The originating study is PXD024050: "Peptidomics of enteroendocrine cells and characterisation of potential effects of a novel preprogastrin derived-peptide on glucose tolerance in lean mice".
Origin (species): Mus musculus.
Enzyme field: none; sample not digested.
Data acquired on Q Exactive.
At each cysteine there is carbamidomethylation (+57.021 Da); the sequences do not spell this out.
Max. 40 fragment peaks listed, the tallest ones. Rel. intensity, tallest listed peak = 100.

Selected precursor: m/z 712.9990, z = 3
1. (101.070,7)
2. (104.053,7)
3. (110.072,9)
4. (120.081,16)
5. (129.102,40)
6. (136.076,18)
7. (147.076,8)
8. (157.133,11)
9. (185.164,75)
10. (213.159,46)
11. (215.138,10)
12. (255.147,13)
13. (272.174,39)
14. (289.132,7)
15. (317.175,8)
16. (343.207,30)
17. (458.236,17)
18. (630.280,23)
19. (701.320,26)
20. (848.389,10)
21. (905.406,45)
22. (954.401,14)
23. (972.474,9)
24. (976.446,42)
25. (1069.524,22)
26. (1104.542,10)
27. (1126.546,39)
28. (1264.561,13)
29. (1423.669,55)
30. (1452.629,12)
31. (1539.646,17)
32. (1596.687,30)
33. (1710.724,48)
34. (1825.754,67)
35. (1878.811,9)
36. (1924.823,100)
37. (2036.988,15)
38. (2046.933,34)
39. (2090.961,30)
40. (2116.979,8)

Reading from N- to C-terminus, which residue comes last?
R, arginine.

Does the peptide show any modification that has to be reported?
The answer is no.

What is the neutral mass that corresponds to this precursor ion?
The calculation (m/z − 1.00728) × 3 returns 2135.975 Da.

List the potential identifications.
LVVDNGSGMCKAGFAGDDAPR
Match confidence: high, 99%
Also possible: nothing close

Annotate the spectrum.
ion	m/z
imm. M	104.053
imm. F	120.081
a2	185.164
b2	213.159
y2-17	255.147
y2	272.174
int(CK)	289.132
y3	343.207
y4	458.236
y6	630.280
y7	701.320
y8	848.389
y9	905.406
y19-17^2	954.401
y10	976.446
y11	1104.542
y12	1264.561
y14	1452.629
y16	1596.687
y17	1710.724
y18	1825.754
y19	1924.823

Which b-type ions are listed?
b2.

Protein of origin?
Actin, cytoplasmic 1 (Actb, P60710), residues 8 to 28.

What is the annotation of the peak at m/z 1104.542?
The peak at m/z 1104.542 is assigned to y11, which represents the last 11 residues (KAGFAGDDAPR), charge 1+.

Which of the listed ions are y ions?
y2, y3, y4, y6, y7, y8, y9, y10, y11, y12, y14, y16, y17, y18 and y19.